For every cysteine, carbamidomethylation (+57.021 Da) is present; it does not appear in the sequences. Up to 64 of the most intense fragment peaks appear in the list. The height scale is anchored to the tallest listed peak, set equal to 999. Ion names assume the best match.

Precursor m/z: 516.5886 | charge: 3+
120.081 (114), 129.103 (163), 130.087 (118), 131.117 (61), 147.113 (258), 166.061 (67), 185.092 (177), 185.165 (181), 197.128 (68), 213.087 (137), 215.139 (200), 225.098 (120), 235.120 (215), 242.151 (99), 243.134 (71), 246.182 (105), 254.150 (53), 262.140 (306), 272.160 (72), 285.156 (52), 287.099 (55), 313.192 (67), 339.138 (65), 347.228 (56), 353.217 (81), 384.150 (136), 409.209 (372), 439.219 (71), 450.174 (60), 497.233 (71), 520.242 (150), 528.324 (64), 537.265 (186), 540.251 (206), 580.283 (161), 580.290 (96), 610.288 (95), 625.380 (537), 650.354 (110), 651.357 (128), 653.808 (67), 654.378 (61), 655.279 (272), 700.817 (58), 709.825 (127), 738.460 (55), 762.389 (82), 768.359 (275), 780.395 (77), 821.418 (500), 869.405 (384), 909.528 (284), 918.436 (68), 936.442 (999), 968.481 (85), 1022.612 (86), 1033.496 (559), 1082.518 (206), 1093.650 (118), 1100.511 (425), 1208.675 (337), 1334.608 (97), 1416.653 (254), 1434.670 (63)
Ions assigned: [(147.113, "y1 +K"), (262.140, "y2 +D"), (409.209, "y3 +F"), (540.251, "y4 +M"), (655.279, "y5 +D"), (768.359, "y6 +L"), (869.405, "y7 +T"), (968.481, "y8 +V"), (1082.518, "y9 +N"), (610.288, "y10++ +H"), (653.808, "y11++ +S"), (1434.670, "y12 +Q"), (242.151, "b2 +IQ"), (580.283, "b5 +SHN"), (780.395, "b7 +VT"), (129.103, "y1-H2O"), (130.087, "y1-NH3"), (1416.653, "y12-H2O"), (762.389, "b7-H2O"), (120.081, "imm(F)")]
Peptide: IQSHNVTLDMFDK
Probability correct: 99%
Chemical formula: C67H106N18O22S; Calculated mass: 1546.7450 Da; Share of listed intensity explained: 33%; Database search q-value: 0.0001

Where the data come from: The study's record names Spodoptera frugiperda and Trichoplusia ni. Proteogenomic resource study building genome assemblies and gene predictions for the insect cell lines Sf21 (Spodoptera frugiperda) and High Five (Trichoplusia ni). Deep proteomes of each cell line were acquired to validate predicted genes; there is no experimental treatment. Recorded for this sample: strain: High Five; material: cells; extract: tryptic peptides, high pH reversed-phase prefractionated; method: MaxQuant Andromeda peak list, HCD FTMS. The peptides result from digestion with trypsin. Processing: isotope clusters collapsed and converted to charge 1; other peaks left as measured.